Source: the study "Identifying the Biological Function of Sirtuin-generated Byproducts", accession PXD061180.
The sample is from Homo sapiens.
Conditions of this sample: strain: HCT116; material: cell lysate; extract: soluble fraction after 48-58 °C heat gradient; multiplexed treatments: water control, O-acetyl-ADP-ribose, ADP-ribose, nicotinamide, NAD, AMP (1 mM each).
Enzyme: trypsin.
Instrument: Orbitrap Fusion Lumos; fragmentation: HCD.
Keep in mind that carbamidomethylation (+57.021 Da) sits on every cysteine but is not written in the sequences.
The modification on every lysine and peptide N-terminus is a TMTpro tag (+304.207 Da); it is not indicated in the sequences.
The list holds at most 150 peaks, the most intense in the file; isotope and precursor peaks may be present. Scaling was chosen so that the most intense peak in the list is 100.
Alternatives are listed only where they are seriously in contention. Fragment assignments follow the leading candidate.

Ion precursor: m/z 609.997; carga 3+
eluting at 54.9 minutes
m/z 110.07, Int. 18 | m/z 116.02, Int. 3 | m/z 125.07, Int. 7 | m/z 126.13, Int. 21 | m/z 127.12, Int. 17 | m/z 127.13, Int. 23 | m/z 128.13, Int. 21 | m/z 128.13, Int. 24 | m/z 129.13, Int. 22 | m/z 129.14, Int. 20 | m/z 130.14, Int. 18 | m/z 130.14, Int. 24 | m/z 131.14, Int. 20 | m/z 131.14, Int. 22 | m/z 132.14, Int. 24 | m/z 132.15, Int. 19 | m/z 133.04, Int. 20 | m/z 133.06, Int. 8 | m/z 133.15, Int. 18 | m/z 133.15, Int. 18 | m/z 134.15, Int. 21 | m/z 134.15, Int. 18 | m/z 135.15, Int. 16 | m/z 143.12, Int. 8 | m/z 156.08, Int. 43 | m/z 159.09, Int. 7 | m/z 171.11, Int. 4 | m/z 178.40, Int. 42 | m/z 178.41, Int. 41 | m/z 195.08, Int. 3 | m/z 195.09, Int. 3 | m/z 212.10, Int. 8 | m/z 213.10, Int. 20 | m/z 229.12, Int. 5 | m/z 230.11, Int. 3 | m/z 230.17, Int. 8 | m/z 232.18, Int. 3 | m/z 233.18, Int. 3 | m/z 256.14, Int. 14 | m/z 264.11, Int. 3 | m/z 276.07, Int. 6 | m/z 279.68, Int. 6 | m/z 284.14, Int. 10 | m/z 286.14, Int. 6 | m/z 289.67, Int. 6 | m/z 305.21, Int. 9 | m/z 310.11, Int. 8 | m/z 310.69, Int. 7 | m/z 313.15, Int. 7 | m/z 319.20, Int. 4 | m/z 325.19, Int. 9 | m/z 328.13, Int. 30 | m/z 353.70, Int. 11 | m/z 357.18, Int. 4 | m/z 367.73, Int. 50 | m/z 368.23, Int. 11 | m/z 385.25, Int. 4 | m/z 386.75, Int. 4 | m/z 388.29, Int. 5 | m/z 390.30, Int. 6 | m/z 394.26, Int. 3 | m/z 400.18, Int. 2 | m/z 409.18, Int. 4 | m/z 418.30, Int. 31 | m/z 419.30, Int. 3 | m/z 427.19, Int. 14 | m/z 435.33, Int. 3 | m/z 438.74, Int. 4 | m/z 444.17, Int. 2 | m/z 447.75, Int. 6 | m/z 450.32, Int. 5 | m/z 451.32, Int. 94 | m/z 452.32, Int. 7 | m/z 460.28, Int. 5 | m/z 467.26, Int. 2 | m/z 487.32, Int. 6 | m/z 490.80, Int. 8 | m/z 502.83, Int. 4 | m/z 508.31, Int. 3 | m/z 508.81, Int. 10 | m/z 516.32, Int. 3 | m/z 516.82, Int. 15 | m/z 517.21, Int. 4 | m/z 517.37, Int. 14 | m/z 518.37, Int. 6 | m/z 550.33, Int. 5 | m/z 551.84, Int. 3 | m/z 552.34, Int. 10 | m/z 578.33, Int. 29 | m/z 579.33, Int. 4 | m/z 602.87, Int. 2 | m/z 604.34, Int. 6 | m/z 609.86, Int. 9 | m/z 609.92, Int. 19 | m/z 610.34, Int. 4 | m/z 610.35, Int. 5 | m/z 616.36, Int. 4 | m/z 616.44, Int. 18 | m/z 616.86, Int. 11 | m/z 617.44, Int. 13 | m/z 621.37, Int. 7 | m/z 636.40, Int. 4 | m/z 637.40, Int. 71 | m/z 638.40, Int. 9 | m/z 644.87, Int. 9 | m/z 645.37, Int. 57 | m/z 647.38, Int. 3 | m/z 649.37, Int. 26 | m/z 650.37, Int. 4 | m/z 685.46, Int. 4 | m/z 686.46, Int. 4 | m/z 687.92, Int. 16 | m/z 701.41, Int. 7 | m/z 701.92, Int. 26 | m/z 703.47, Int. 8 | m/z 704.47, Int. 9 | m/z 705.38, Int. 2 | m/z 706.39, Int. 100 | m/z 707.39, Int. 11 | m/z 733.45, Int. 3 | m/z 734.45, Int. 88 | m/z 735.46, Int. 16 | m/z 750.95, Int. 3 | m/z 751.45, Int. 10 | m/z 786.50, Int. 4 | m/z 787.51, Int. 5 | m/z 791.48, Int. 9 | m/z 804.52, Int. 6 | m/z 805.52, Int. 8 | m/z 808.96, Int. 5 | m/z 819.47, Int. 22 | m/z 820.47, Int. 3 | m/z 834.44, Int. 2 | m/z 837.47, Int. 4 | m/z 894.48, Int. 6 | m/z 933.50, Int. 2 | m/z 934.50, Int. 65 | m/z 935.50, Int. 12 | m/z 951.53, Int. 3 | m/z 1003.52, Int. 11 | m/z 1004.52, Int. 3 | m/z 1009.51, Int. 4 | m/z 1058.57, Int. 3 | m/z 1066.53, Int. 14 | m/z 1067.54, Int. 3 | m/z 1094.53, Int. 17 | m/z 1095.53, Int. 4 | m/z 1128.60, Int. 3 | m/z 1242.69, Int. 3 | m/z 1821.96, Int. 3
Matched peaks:
m/z 451.32: y(1) +K
m/z 637.40: y(2) +W
m/z 319.20: y(2)^2
m/z 734.45: y(3) +P
m/z 367.73: y(3)^2
m/z 894.48: y(4) +C
m/z 447.75: y(4)^2
m/z 1009.51: y(5) +D
m/z 418.30: b(1) +L
m/z 578.33: b(2) +C
m/z 649.37: b(3) +A
m/z 706.39: b(4) +G
m/z 819.47: b(5) +L
m/z 934.50: b(6) +D
m/z 1094.53: b(7) +C
m/z 310.69: y(2)-NH3^2
m/z 390.30: a(1)
m/z 550.33: a(2)
m/z 621.37: a(3)
m/z 791.48: a(5)
m/z 1066.53: a(7)
m/z 143.12: internal GL-CO
m/z 171.11: internal GL
m/z 229.12: internal LD
m/z 256.14: internal PW-CO
m/z 276.07: internal DC
m/z 284.14: internal PW
m/z 286.14: internal GLD
m/z 357.18: internal AGLD
m/z 444.17: internal CPW
m/z 133.04: Imm-C(cam)
m/z 159.09: Imm-W
m/z 305.21: intact tag
m/z 126.13: reporter
m/z 127.12: reporter
m/z 127.13: reporter
m/z 128.13: reporter
m/z 128.13: reporter
m/z 129.13: reporter
m/z 129.14: reporter
m/z 130.14: reporter
m/z 130.14: reporter
m/z 131.14: reporter
m/z 131.14: reporter
m/z 132.14: reporter
m/z 132.15: reporter
m/z 133.15: reporter
m/z 133.15: reporter
m/z 134.15: reporter
m/z 134.15: reporter
m/z 135.15: reporter
m/z 368.23: y(3)^2 13C
m/z 419.30: b(1) 13C
m/z 452.32: y(1) 13C
m/z 579.33: b(2) 13C
m/z 638.40: y(2) 13C
m/z 650.37: b(3) 13C
m/z 707.39: b(4) 13C
m/z 735.46: y(3) 13C
m/z 820.47: b(5) 13C
m/z 935.50: b(6) 13C
m/z 1067.54: a(7) 13C
m/z 1095.53: b(7) 13C
Suggested sequence: LCAGLDCPWK
Match confidence: very strong, 99%
Modifications: only the fixed ones
Elemental formula: C69[13C]14H132N16[15N]4O21S2
Explained intensity: 62%
Protein match: Protocadherin Fat 1 (FAT1, Q14517)
Stretches of unproven order: none